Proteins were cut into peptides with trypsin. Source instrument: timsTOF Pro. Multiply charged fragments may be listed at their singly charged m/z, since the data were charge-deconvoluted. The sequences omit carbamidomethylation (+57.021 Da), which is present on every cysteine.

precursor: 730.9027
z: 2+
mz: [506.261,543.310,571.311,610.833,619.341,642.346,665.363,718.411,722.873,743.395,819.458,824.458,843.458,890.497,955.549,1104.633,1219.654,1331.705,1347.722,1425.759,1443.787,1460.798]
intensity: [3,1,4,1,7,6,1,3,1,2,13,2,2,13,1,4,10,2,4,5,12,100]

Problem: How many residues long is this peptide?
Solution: It contains 12 residues.

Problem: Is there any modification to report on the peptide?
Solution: Yes; hydroxyisobutyrylation on K4.

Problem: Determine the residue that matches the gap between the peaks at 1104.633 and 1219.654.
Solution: The gap equals 115.021 and corresponds to aspartate (D), which has a residue mass of 115.027.

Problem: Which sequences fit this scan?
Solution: LQDK[hydroxyisobutyryl]ATVLTTER
Reliability: 90%

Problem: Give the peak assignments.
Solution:
m/z 1460.80: parent
m/z 890.50: y8
m/z 819.46: y7
m/z 1219.65: y10
m/z 619.34: y5
m/z 642.35: b5
m/z 1347.72: y11
m/z 1104.63: y9
m/z 571.31: b4
m/z 506.26: y4
m/z 718.41: y6
m/z 824.46: b7-H2O
m/z 743.40: b6
m/z 955.55: b8
m/z 665.36: y11-H2O²⁺

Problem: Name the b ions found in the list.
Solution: b4, b5, b6 and b8.

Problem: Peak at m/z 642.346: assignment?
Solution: The peak at m/z 642.346 is the ion b5, which here means the first 5 residues (LQDKA), charge 1+.